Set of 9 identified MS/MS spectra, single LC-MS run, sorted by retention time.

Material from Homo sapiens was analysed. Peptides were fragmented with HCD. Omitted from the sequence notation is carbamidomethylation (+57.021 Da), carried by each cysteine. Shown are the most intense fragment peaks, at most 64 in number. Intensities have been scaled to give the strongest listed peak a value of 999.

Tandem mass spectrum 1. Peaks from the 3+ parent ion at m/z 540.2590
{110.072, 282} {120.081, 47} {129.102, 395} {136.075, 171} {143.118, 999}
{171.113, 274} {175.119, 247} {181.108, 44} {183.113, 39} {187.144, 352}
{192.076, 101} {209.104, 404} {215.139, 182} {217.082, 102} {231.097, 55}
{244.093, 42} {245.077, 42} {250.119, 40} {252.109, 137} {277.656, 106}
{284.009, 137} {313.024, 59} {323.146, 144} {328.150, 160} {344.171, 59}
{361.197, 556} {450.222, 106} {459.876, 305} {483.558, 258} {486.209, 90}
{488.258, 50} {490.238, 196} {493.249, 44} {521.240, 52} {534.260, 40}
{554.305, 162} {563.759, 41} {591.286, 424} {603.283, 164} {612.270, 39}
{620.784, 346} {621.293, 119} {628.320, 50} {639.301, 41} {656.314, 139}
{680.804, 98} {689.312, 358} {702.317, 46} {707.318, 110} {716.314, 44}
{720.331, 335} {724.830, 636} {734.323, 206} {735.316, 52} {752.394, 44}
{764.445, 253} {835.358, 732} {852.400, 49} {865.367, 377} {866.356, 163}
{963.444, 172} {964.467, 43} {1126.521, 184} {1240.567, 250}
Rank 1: GIAHNYKN(+0.98)ETEWR - secure
Bond coverage: 11 of 12 | Taxon: Homo sapiens
Fragment annotation: y1 (175.119) | y2 (361.197) | y3 (490.238) | y4 (591.286) | y5 (720.331) | y6 (835.358) | y7 (963.444) | y8 (1126.521) | y8++ (563.759) | y9 (1240.567) | y9++ (620.784) | y10++ (689.312) | y10+++ (459.876) | y11++ (724.830) | y11+++ (483.558) | b2 (171.113) | b5 (493.249) | b6 (656.314) | b8++ (450.222) | y2-NH3 (344.171) | y5-H2O (702.317) | y9-NH3++ (612.270) | y10-NH3++ (680.804) | y11-NH3++ (716.314) | a2 (143.118) | a6 (628.320) | precursor-H2O+++ (534.260) | int AH-CO (181.108) | int AH (209.104) | int N(+0.98)E-CO (217.082) | int ET (231.097) | int N(+0.98)E (245.077) | int HN (252.109) | int AHN (323.146) | int AHNY (486.209) | Imm-H (110.072) | Imm-Y (136.075)

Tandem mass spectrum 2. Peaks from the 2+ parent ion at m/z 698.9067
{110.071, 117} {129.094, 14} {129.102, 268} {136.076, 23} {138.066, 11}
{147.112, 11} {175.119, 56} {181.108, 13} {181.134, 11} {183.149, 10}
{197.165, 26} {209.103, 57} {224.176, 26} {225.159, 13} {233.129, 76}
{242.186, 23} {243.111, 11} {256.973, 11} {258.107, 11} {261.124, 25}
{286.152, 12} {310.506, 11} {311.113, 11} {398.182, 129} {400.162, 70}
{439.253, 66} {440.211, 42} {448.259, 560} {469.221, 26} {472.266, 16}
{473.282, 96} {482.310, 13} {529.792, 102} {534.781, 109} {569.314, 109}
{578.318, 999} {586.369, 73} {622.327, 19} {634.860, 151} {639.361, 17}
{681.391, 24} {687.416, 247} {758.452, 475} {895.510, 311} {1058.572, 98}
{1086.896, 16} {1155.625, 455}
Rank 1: KLPYHATLGIQR - secure
Bond coverage: 9 of 11 | Taxon: Homo sapiens
Fragment annotation: y1 (175.119) | y4 (473.282) | y5 (586.369) | y6 (687.416) | y7 (758.452) | y8 (895.510) | y8++ (448.259) | y9 (1058.572) | y9++ (529.792) | y10 (1155.625) | y10++ (578.318) | y11++ (634.860) | b2 (242.186) | b5 (639.361) | y2-NH3 (286.152) | y8-H2O++ (439.253) | y10-H2O++ (569.314) | b2-H2O (224.176) | b2-NH3 (225.159) | int HA-CO (181.108) | int HA (209.103) | int PY-CO (233.129) | int PY (261.124) | int PYH (398.182) | int PYHA (469.221) | Imm-H (110.071) | Imm-Y (136.076)

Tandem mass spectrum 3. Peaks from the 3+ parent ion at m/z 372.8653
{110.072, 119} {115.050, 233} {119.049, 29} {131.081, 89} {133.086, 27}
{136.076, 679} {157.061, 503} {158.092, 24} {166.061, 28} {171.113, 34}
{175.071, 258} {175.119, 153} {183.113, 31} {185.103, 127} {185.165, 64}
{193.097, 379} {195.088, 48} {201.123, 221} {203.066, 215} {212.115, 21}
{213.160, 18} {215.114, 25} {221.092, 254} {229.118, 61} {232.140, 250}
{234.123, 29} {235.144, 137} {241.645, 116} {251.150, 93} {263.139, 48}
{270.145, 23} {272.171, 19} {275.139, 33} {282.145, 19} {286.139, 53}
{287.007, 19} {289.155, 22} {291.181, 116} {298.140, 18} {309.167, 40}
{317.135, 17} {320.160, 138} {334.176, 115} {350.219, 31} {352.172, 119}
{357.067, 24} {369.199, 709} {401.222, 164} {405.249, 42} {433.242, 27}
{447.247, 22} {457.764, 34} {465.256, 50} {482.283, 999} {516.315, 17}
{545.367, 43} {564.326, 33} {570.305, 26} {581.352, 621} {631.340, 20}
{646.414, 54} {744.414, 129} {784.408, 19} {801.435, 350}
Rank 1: SDLGYVIHGR - secure
Bond coverage: 8 of 9 | Taxon: Homo sapiens
Fragment annotation: y1 (175.119) | y2 (232.140) | y3 (369.199) | y3++ (185.103) | y4 (482.283) | y4++ (241.645) | y5 (581.352) | y5++ (291.181) | y6 (744.414) | y7 (801.435) | y7++ (401.222) | y8++ (457.764) | b2 (203.066) | y1-NH3 (158.092) | y2-NH3 (215.114) | y3-NH3 (352.172) | y4-NH3 (465.256) | y5-NH3 (564.326) | y7-NH3 (784.408) | b3-H2O (298.140) | a2 (175.071) | int LG (171.113) | int VI-CO (185.165) | int GY-CO (193.097) | int HG (195.088) | int DL-CO (201.123) | int VI (213.160) | int GY (221.092) | int DL (229.118) | int YV-CO (235.144) | int IH (251.150) | int YV (263.139) | int DLG (286.139) | int GYV (320.160) | int LGY (334.176) | int VIH (350.219) | int LGYV (433.242) | Imm-H (110.072) | Imm-Y (136.076)

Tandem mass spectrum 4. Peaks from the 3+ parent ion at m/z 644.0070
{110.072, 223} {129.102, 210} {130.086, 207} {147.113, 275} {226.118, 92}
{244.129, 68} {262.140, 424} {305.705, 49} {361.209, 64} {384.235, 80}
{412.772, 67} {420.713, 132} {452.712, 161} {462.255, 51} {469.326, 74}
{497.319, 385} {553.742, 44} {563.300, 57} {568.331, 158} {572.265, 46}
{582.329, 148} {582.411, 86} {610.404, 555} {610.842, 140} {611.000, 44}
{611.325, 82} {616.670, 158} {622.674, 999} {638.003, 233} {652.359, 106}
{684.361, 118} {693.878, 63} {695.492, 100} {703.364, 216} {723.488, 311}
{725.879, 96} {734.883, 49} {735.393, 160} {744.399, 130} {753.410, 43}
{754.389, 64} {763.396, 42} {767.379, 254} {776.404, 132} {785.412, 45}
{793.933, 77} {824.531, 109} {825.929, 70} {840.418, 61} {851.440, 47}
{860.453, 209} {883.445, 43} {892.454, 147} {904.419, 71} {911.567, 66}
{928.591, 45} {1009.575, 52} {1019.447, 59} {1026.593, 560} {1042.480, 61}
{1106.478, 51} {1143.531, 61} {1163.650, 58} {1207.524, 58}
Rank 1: RLNLIITSDHGM(+15.99)TTVDK - secure
Bond coverage: 14 of 16 | Taxon: Homo sapiens
Fragment annotation: y1 (147.113) | y2 (262.140) | y3 (361.209) | y4 (462.255) | y5 (563.300) | y8 (904.419) | y8++ (452.712) | y9 (1019.447) | y10 (1106.478) | y10++ (553.742) | y11 (1207.524) | b3 (384.235) | b4 (497.319) | b5 (610.404) | b5++ (305.705) | b6 (723.488) | b7 (824.531) | b7++ (412.772) | b8 (911.567) | b9 (1026.593) | b10 (1163.650) | b10++ (582.329) | b11++ (610.842) | b12++ (684.361) | b13++ (734.883) | b14++ (785.412) | b16++ (892.454) | y1-H2O (129.102) | y1-NH3 (130.086) | y2-H2O (244.129) | y7-CH4SO (703.364) | y8-CH4SO (840.418) | y8-CH4SO++ (420.713) | y10-CH4SO (1042.480) | y11-CH4SO (1143.531) | b9-NH3 (1009.575) | b13-H2O++ (725.879) | b14-H2O++ (776.404) | b15-H2O++ (825.929) | b16-H2O++ (883.445) | a4 (469.326) | a5 (582.411) | a6 (695.492) | precursor-CH4SO+++ (622.674) | precursor-H2O+++ (638.003) | Imm-H (110.072)

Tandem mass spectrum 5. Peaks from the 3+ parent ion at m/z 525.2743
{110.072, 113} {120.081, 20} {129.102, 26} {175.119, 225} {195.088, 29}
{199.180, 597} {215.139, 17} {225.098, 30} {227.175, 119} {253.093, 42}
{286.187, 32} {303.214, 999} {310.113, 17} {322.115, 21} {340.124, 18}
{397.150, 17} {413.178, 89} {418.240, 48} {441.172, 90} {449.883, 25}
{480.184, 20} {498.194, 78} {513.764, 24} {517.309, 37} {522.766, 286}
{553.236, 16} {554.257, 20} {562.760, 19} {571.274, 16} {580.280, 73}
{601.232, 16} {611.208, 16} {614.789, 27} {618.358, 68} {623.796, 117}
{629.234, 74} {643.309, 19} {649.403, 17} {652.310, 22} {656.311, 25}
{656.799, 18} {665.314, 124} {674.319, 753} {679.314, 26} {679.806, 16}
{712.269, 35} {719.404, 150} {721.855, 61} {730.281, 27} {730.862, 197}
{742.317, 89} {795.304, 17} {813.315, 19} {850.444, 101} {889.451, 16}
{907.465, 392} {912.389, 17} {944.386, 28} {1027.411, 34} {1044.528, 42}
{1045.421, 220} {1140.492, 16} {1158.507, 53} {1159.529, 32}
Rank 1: IITSDHGMTTVDKR - secure
Bond coverage: 13 of 13 | Taxon: Homo sapiens
Fragment annotation: y1 (175.119) | y2 (303.214) | y3 (418.240) | y4 (517.309) | y5 (618.358) | y6 (719.404) | y7 (850.444) | y8 (907.465) | y9 (1044.528) | y9++ (522.766) | y10++ (580.280) | y11++ (623.796) | y12++ (674.319) | y12+++ (449.883) | y13++ (730.862) | b2 (227.175) | y2-NH3 (286.187) | y8-H2O (889.451) | y9-H2O++ (513.764) | y10-H2O++ (571.274) | y11-H2O++ (614.789) | y12-H2O++ (665.314) | y13-H2O++ (721.855) | a2 (199.180) | int HG (195.088) | int IT (215.139) | int DH-CO (225.098) | int DH (253.093) | int DHG (310.113) | int SDH-H2O (322.115) | int SDH (340.124) | int SDHG (397.150) | int TSDH (441.172) | Imm-H (110.072)

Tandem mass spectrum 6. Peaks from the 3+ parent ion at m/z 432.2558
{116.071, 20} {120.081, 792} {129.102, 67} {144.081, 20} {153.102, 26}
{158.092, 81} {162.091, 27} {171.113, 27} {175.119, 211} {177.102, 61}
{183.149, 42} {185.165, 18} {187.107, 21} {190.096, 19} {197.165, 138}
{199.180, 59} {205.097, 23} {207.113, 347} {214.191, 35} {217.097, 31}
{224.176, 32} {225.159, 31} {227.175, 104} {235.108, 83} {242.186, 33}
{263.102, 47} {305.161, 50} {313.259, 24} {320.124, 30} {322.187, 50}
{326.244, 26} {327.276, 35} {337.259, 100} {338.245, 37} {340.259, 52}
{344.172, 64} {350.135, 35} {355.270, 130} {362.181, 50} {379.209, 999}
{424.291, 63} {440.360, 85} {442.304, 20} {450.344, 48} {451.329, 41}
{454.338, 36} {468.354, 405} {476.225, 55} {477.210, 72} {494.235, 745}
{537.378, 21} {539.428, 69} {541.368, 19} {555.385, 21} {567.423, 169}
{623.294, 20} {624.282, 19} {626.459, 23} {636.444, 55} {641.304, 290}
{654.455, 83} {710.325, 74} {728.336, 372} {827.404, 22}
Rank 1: KLLLVSFDGFR - secure
Bond coverage: 9 of 10
Fragment annotation: y1 (175.119) | y2 (322.187) | y3 (379.209) | y4 (494.235) | y5 (641.304) | y6 (728.336) | y7 (827.404) | b2 (242.186) | b3 (355.270) | b4 (468.354) | b5 (567.423) | b6 (654.455) | y1-NH3 (158.092) | y2-NH3 (305.161) | y3-NH3 (362.181) | y4-H2O (476.225) | y4-NH3 (477.210) | y5-H2O (623.294) | y5-NH3 (624.282) | y6-H2O (710.325) | b2-H2O (224.176) | b2-NH3 (225.159) | b3-H2O (337.259) | b3-NH3 (338.245) | b4-H2O (450.344) | b4-NH3 (451.329) | b6-H2O (636.444) | a2 (214.191) | a3 (327.276) | a4 (440.360) | a5 (539.428) | a6 (626.459) | int GF-CO (177.102) | int VS (187.107) | int LL-CO (199.180) | int GF (205.097) | int SF-CO (207.113) | int SF-H2O (217.097) | int LL (227.175) | int SF (235.108) | int FD (263.102) | int FDG (320.124) | int LLV (326.244) | int LLL (340.259) | int SFD (350.135) | Imm-F (120.081)

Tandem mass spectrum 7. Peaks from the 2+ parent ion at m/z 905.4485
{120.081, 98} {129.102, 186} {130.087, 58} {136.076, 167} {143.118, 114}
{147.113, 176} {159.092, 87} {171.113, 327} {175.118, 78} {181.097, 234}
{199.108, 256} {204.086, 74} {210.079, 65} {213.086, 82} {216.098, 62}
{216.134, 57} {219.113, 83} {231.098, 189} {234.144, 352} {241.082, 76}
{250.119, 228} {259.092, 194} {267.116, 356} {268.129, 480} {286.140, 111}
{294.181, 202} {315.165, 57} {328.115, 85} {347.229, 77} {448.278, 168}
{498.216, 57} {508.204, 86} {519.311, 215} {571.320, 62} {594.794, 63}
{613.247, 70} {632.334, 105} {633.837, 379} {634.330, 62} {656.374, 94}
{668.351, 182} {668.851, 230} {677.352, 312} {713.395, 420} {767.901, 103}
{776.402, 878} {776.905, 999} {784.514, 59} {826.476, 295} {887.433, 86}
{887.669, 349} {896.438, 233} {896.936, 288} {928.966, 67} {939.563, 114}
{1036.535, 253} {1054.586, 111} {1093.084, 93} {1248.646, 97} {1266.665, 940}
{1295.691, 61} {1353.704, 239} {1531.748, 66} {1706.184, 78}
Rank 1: EEPTSPDDILGHATISK - secure
Bond coverage: 13 of 16 | Taxon: Homo sapiens
Fragment annotation: y1 (147.113) | y2 (234.144) | y3 (347.229) | y4 (448.278) | y5 (519.311) | y6 (656.374) | y7 (713.395) | y8 (826.476) | y9 (939.563) | y10 (1054.586) | y12 (1266.665) | y12++ (633.837) | y13 (1353.704) | y13++ (677.352) | y15++ (776.402) | b2 (259.092) | y1-H2O (129.102) | y1-NH3 (130.087) | y2-H2O (216.134) | y12-H2O (1248.646) | y13-H2O++ (668.351) | b2-H2O (241.082) | a2 (231.098) | precursor-H2O++ (896.438) | precursor-NH3++ (896.936) | int LG-CO (143.118) | int LG (171.113) | int PT-H2O (181.097) | int PT (199.108) | int PD (213.086) | int PTS-H2O (268.129) | int PTS (286.140) | int PDD (328.115) | int PTSPD (498.216) | int PTSPDD (613.247) | y13-H2O++ 13C (668.851) | y15++ 13C (776.905)

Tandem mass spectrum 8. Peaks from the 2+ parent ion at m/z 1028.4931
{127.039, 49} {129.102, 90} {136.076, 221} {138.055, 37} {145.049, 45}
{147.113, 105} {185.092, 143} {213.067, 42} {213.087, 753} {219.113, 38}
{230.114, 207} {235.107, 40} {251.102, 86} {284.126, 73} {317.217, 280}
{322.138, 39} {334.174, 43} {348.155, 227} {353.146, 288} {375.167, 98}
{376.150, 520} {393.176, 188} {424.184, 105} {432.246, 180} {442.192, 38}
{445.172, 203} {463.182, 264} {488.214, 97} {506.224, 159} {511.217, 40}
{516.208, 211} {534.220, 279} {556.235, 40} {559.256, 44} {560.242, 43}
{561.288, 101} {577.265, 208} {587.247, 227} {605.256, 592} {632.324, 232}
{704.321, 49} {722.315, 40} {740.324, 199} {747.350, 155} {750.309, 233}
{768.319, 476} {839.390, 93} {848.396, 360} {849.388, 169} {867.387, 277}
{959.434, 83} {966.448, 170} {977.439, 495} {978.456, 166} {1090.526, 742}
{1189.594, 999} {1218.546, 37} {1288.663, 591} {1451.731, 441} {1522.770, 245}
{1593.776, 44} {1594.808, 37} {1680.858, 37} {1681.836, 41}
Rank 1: PDYSAAYVVIETDAEDGIK - secure
Bond coverage: 16 of 18 | Taxon: Homo sapiens
Fragment annotation: y1 (147.113) | y3 (317.217) | y4 (432.246) | y5 (561.288) | y6 (632.324) | y7 (747.350) | y8 (848.396) | y9 (977.439) | y10 (1090.526) | y11 (1189.594) | y12 (1288.663) | y13 (1451.731) | y14 (1522.770) | b2 (213.087) | b3 (376.150) | b4 (463.182) | b5 (534.220) | b6 (605.256) | b7 (768.319) | b8 (867.387) | b9 (966.448) | y1-H2O (129.102) | y9-H2O (959.434) | b4-H2O (445.172) | b5-H2O (516.208) | b6-H2O (587.247) | b7-H2O (750.309) | a2 (185.092) | a3 (348.155) | a5 (506.224) | a6 (577.265) | a7 (740.324) | a8 (839.390) | int SAA (230.114) | int AY (235.107) | int YS (251.102) | int YSA (322.138) | int AYV (334.174) | int YSAA (393.176) | Imm-Y (136.076)

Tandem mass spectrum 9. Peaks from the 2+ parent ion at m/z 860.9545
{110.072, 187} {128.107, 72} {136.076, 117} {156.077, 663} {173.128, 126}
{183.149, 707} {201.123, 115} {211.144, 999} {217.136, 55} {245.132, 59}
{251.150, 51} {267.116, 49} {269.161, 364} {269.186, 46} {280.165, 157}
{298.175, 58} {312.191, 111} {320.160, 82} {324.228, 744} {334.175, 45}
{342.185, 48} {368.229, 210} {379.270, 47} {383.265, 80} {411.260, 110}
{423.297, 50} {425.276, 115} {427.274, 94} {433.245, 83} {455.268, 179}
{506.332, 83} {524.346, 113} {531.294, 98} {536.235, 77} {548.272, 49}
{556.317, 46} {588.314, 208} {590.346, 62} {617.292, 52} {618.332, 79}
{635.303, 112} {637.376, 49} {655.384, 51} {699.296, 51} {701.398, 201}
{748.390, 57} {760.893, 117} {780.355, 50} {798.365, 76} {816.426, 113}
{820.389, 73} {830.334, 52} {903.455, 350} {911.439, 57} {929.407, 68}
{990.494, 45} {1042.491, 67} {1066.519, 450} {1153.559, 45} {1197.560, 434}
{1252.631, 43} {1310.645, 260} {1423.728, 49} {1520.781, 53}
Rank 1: VTPLLMYSDLGYVIH - secure
Bond coverage: 13 of 14 | Taxon: Homo sapiens
Fragment annotation: y1 (156.077) | y2 (269.161) | y3 (368.229) | y4 (531.294) | y5 (588.314) | y6 (701.398) | y7 (816.426) | y8 (903.455) | y9 (1066.519) | y10 (1197.560) | y11 (1310.645) | y12 (1423.728) | y13 (1520.781) | y13++ (760.893) | b2 (201.123) | b3 (298.175) | b4 (411.260) | b5 (524.346) | b6 (655.384) | y2-H2O (251.150) | b3-H2O (280.165) | b5-H2O (506.332) | b6-H2O (637.376) | a2 (173.128) | a4 (383.265) | int PL-CO (183.149) | int PL (211.144) | int LM-CO (217.136) | int LM (245.132) | int TPL (312.191) | int GYV (320.160) | int PLL (324.228) | int LGY (334.175) | int TPLL (425.276) | int LGYV (433.245) | int PLLM (455.268) | int PLLMY (618.332) | Imm-H (110.072) | Imm-Y (136.076)